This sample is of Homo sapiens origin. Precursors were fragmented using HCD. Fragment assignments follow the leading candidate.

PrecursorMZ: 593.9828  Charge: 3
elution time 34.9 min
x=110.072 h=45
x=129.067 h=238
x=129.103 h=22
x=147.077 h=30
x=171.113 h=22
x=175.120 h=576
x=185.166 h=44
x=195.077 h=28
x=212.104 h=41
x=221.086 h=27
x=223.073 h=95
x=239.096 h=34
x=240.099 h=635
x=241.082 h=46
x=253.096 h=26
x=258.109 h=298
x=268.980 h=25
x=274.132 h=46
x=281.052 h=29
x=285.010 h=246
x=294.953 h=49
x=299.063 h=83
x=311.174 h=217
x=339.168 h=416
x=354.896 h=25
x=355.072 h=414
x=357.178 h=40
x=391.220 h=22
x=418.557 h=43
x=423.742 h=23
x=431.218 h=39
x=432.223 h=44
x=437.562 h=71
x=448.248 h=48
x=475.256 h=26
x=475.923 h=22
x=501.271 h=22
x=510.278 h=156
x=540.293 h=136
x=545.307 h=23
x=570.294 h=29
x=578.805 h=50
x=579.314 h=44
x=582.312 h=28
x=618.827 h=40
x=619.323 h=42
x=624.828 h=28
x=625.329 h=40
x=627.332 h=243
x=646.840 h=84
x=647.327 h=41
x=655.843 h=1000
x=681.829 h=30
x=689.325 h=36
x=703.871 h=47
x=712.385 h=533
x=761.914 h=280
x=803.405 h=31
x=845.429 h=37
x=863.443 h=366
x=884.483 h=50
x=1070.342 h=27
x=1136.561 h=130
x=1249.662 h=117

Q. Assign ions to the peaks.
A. 175.120 (y1); 540.293 (y4); 863.443 (y7); 432.223 (y7++); 510.278 (y8++); 578.805 (y9++); 627.332 (y10++); 655.843 (y11++); 712.385 (y12++); 475.256 (y12+++); 761.914 (y13++); 258.109 (b2); 357.178 (b3); 803.405 (b14++); 845.429 (y7-H2O); 501.271 (y8-H2O++); 570.294 (y9-NH3++); 618.827 (y10-NH3++); 646.840 (y11-H2O++); 647.327 (y11-NH3++); 703.871 (y12-NH3++); 240.099 (b2-H2O); 241.082 (b2-NH3); 339.168 (b3-H2O); 171.113 (internal IG); 253.096 (internal HD); 391.220 (internal PHR); 448.248 (internal GPHR); 689.325 (internal PPELHD); 110.072 (immonium H); 619.323 (y10-NH3++ 13C)

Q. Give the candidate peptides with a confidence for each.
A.
* EQVIGPHRPPELHDR	99%